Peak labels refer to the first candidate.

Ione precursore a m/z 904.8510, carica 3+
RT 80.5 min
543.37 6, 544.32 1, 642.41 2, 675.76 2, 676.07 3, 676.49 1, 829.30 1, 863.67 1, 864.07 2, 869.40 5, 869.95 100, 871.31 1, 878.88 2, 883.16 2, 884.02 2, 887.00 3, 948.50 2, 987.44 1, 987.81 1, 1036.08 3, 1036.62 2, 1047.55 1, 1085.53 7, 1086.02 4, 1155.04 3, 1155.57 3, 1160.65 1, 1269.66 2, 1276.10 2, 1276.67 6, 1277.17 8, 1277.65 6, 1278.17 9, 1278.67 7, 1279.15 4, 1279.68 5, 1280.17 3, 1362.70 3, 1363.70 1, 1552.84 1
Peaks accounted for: 543.37 -> y5, 676.07 -> y9^2, 1552.84 -> y11, 883.16 -> y13^2, 1155.04 -> y18^2, 1362.70 -> b10, 1036.08 -> b13^2, 1085.53 -> b14^2, 544.32 -> y5 13C, 1363.70 -> b10 13C
Possible identities:
1. (tmtpro)-VTEQGEVISDK(tmtpro)YLVPSLAR (prob. 90%)
PTMs: a TMTpro tag on the N-terminus and a TMTpro tag on K11
Molecular formula: C109[13C]14H204N26[15N]4O37
Error: -1.6 ppm
Share of listed intensity explained: 14%
Bond coverage: 6 of 18
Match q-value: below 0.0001
Measured neutral mass: 2711.531 Da
Residues whose order the peaks leave open: T2-E6, V7-I8, S9-D10, K11-L13, P15-R19

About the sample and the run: The sample comes from Streptomyces formicae. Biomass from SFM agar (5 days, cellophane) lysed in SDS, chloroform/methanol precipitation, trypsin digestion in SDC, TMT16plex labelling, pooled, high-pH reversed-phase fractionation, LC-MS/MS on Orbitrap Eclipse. Recorded for this sample: material: whole-cell biomass; medium: SFM agar; time: 5 days growth. Digest: trypsin. Acquired on Orbitrap Eclipse with CID. The fragment scans are low resolution (about ±0.5 m/z).